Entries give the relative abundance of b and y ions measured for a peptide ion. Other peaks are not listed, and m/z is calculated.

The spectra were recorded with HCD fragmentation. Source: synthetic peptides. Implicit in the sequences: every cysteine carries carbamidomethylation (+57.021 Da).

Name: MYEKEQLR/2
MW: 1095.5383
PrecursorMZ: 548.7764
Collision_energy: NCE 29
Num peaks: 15
175.119 120 y1
288.203 50 y2
295.111 350 b2
337.203 120 y5²⁺
401.725 170 y6²⁺
416.262 140 y3
424.154 110 b3
483.256 659 y7²⁺
545.304 470 y4
673.399 609 y5
681.291 40 b5
802.442 999 y6
809.350 20 b6
922.434 20 b7
965.505 370 y7

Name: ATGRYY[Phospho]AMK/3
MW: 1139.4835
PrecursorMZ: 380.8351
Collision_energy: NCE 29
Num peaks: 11
147.113 879 y1
173.092 220 b2
278.153 200 y2
349.190 100 y3
396.657 130 b6²⁺
456.196 70 y6²⁺
484.707 999 y7²⁺
535.230 779 y8²⁺
592.220 110 y4
755.283 110 y5
792.308 460 b6

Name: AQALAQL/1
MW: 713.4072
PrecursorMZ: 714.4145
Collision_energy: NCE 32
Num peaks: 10
132.102 10 y1
200.103 549 b2
260.160 120 y2
271.140 999 b3
331.198 60 y3
384.224 250 b4
444.282 20 y4
455.261 130 b5
515.319 10 y5
583.320 40 b6

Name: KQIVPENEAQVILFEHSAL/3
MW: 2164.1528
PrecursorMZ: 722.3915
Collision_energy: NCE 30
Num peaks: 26
132.102 405 y1
203.139 58 y2
370.245 116 b3
427.230 261 y4
465.258 43 y8²⁺
469.313 999 b4
469.751 188 b8²⁺
505.269 145 b9²⁺
556.273 130 y5
569.299 376 b10²⁺
618.833 362 b11²⁺
695.409 101 b6
703.341 478 y6
809.452 101 b7
816.425 478 y7
848.931 116 y15²⁺
929.509 405 y8
938.494 203 b8
982.018 43 b17²⁺
1009.531 217 b9
1017.536 87 b18²⁺
1019.036 58 y18²⁺
1028.578 174 y9
1137.590 188 b10
1156.636 87 y10
1236.658 72 b11

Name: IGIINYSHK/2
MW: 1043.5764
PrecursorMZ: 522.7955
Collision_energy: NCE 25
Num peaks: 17
147.113 110 y1
171.113 210 b2
284.172 80 y2
284.197 529 b3
371.204 110 y3
381.201 120 y6²⁺
397.281 90 b4
437.743 679 y7²⁺
466.253 999 y8²⁺
511.324 30 b5
534.267 190 y4
648.310 739 y5
674.387 20 b6
761.394 939 y6
874.478 180 y7
898.478 60 b8
931.500 519 y8

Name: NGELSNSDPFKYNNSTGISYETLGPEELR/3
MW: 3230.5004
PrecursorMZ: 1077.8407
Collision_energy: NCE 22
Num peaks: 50
172.072 50 b2
175.119 50 y1
288.203 60 y2
301.114 130 b3
414.198 90 b4
417.246 30 y3
501.230 40 b5
603.804 20 y10²⁺
615.273 20 b6
643.341 330 y5
700.362 999 y6
703.862 20 y12²⁺
732.372 10 y13²⁺
733.831 20 b13²⁺
782.896 30 y14²⁺
790.852 40 b14²⁺
813.446 200 y7
817.332 170 b8
834.368 40 b15²⁺
884.892 50 b16²⁺
913.403 110 b17²⁺
914.494 240 y8
940.455 30 y17²⁺
969.945 200 b18²⁺
1013.461 110 b19²⁺
1021.987 20 y18²⁺
1043.537 230 y9
1061.453 30 b10
1094.993 30 b20²⁺
1159.514 90 b21²⁺
1189.548 40 b11
1206.600 200 y10
1208.095 80 y21²⁺
1210.038 70 b22²⁺
1265.608 30 y22²⁺
1266.580 120 b23²⁺
1293.632 420 y11
1295.091 50 b24²⁺
1309.125 20 y23²⁺
1352.612 30 b12
1366.146 30 y24²⁺
1406.716 30 y12
1409.662 50 y25²⁺
1463.738 80 y13
1466.204 20 y26²⁺
1530.725 20 y27²⁺
1564.785 40 y14
1580.698 20 b14
1651.817 20 y15
1667.730 10 b15